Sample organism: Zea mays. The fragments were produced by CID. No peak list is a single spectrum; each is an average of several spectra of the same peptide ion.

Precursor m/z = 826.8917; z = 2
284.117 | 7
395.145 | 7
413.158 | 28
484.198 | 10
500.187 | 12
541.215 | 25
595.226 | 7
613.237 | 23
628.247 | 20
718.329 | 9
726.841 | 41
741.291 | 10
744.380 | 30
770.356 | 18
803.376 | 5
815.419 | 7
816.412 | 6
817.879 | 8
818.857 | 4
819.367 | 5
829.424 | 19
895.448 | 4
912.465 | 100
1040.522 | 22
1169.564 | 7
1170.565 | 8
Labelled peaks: {"PDA internal": 284.117, "b4": 413.158, "b5": 484.198, "PDAEQ internal": 541.215, "b6-H2O": 595.226, "b6": 613.237, "y13-NH3²⁺": 718.329, "y13²⁺": 726.841, "b7": 741.291, "y6": 744.380, "y14²⁺": 770.356, "y7": 815.419, "y7 13C": 816.412, "precursor-H2O²⁺": 817.879, "y8-NH3": 895.448, "y8": 912.465, "y9": 1040.522, "y10": 1169.564, "y10 13C": 1170.565}
Best candidate: (+42.01)-ASPDAEQPAPTELER 99%
Mods: acetylation on the N-terminus
Calculated monoisotopic mass: 1651.7689 Da